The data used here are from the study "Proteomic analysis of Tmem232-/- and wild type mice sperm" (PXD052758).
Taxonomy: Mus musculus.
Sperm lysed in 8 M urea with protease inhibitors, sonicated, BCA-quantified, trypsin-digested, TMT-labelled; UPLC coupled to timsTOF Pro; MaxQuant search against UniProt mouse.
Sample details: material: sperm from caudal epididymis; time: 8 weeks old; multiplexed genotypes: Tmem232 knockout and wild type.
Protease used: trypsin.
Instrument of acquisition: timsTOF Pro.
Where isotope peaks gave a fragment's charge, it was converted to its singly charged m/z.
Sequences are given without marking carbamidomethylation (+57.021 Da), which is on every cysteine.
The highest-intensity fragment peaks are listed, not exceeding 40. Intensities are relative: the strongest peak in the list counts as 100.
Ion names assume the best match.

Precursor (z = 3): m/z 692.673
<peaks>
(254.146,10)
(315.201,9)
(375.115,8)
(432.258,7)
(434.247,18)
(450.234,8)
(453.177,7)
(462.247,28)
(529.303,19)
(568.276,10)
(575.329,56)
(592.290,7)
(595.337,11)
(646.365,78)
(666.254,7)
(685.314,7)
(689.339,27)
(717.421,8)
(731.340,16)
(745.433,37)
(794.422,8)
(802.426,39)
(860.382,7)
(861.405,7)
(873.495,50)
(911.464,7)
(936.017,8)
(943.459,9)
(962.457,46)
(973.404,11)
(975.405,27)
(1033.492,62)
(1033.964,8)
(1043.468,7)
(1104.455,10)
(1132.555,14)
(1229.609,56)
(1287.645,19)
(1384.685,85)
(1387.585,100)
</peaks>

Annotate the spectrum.
y5 568.276, y6 731.340, y7 860.382, y8 975.405, y9 1104.455, b5 462.247, b6 575.329, b7 646.365, b8 745.433, b9 873.495

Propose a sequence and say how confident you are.
HGGPIIAVQVEN(+0.98)EYGSYNK, high

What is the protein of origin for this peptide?
Beta-galactosidase-1-like protein 2 (Glb1l2, Q3UPY5), residues 189 to 207.

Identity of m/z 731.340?
The peak at m/z 731.340 belongs to y6, i.e. the last 6 residues (YGSYNK), charge 1+.

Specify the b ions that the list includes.
b5, b6, b7, b8 and b9.

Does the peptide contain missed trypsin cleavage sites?
The peptide contains none.